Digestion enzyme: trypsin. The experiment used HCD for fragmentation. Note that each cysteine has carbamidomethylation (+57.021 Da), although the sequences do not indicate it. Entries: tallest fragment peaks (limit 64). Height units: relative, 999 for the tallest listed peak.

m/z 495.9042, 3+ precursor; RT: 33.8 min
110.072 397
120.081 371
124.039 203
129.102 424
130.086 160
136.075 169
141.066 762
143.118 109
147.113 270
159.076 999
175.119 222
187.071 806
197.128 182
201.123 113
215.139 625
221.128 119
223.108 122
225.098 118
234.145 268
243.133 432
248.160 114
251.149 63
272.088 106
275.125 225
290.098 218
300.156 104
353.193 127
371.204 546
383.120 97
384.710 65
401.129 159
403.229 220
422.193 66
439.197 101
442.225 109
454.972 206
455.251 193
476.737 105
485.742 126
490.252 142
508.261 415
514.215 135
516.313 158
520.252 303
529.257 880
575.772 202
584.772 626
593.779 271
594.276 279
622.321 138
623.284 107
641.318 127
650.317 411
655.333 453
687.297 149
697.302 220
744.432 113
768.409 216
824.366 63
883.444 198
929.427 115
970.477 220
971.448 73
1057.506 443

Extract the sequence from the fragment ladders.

Precursor m/z 495.9042 at 3+ works out to 1484.691 Da neutral mass.

y ions, from the C-terminus, starting at water plus a proton (19.018):
y1 147.113: +128.095 = K
y2 234.145: +87.032 = S
y3 371.204: +137.059 = H
y4 508.261: +137.057 = H
y5 655.333: +147.072 = F
y6 768.409: +113.076 = L/I
y7 883.444: +115.035 = D
y8 970.477: +87.033 = S
y9 1057.506: +87.029 = S
From the final y ion to the full peptide (MH+): 428.19 = residues not identified by this step

b series (read from the N-terminus; start 1.007, a proton):
b? 187.071: +186.064 = a gap that could be W, or A + D, or E + G
b? 300.156: +113.085 = L/I

Between the cleavages of b 300.156 and y 1057.506, by the precursor mass: 129.04 = a mass that would fit E

Sequence with mass gaps: [gap 186.064]L[gap 129.04]SSDLFHHSK. L stands for leucine or isoleucine, which have the same mass.

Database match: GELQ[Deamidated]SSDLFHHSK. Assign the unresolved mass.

Gap 186.064 -> GE (186.064)
Gap 129.04 -> Q[Deamidated] (129.043)
Peptide mass: 1484.690 Da (calculated).

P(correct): 99%
Marked peaks: Imm-H at 110.072; Imm-F at 120.081; y1-H2O at 129.102; y1-NH3 at 130.086; y1 at 147.113; a2 at 159.076; b2 at 187.071; int. EL-CO at 215.139; int. HS at 225.098; y2 at 234.145; int. EL at 243.133; int. SSD-H2O at 272.088; int. HH at 275.125; int. SSD at 290.098; b3 at 300.156; y3-H2O at 353.193; y3 at 371.204; y6++ at 384.710; int. FHH at 422.193; y7++ at 442.225; y8-H2O++ at 476.737; y8++ at 485.742; y4-H2O at 490.252; y4 at 508.261; y9-H2O++ at 520.252; y9++ at 529.257; y10-H2O++ at 584.772; y10++ at 593.779; y10++ 13C at 594.276; y11-H2O++ at 641.318; y11++ at 650.317; y5 at 655.333; y6 at 768.409; y7 at 883.444; y8 at 970.477; y9 at 1057.506